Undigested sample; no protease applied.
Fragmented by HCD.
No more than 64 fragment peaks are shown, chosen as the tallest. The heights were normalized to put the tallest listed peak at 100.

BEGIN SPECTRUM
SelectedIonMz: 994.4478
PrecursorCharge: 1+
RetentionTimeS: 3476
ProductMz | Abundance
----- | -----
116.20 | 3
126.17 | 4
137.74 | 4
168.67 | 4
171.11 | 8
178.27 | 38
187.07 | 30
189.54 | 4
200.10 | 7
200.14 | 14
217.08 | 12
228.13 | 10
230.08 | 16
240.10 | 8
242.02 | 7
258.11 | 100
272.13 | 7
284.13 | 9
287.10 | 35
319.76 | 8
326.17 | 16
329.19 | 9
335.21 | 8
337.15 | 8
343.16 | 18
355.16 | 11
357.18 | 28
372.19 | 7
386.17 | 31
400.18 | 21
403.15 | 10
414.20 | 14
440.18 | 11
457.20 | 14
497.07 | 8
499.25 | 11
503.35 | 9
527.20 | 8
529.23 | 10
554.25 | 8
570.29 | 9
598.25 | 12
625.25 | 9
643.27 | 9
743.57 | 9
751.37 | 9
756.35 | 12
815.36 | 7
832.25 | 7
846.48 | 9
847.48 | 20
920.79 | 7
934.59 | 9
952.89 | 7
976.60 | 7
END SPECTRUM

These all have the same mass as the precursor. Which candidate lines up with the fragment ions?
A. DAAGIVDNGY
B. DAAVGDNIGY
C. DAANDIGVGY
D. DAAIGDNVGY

DAAVGDNIGY, option B. Tally of matched b and y ions: 3 for A, 7 for B, 3 for C and 3 for D.

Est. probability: 99%
Matched peaks:
- b2, 187.07
- internal AVG, 228.13
- b3, 258.11
- internal VGD, 272.13
- internal GDN, 287.10
- internal DNI, 343.16
- b4, 357.18
- internal VGDN, 386.17
- internal GDNI, 400.18
- b5, 414.20
- b6, 529.23
- b7-H2O, 625.25
- b7, 643.27
- b8, 756.35